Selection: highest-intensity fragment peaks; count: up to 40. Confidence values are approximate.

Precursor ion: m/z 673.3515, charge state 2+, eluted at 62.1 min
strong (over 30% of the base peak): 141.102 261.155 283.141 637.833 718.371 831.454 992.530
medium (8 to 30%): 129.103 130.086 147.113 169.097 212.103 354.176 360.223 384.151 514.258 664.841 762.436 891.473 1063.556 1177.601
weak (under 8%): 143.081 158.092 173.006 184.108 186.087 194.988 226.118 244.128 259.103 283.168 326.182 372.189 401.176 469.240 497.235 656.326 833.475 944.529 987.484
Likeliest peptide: APNATETTSLVNK [confident, 99%]
Molecular formula: C56H96N16O22; Error: -0.0 ppm; Intensity explained: 64%; Bonds covered: 9 of 12; Observed mass: 1344.688 Da
Annotation: y2 = 261.16, a2 = 141.10, y9 = 992.53, y12++ = 637.83, b3 = 283.14, b4 = 354.18, b2 = 169.10, int PN = 212.10, y1-H2O = 129.10, y7 = 762.44, y11 = 1177.60, y1 = 147.11, y10 = 1063.56, y8 = 891.47, y1-NH3 = 130.09, prec-NH3++ = 664.84, y3 = 360.22, y2-NH3 = 244.13, a4 = 326.18, int NA-CO = 158.09, int NA = 186.09, int PN-CO = 184.11
Likely also present: AASGNIIPSSTGAAK [z=2] - b2 = 143.08, b5 = 401.18, b6 = 514.26, y8 = 718.37, y9 = 831.45

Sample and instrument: Experimental condition: organism: Thalassiosira pseudonana; strain: CCMP1335; material: whole cells; treatment: zinc added (no cobalt); time: log phase; medium: EDTA-buffered trace metal seawater medium. The sample was digested using trypsin. These spectra were measured on Q Exactive.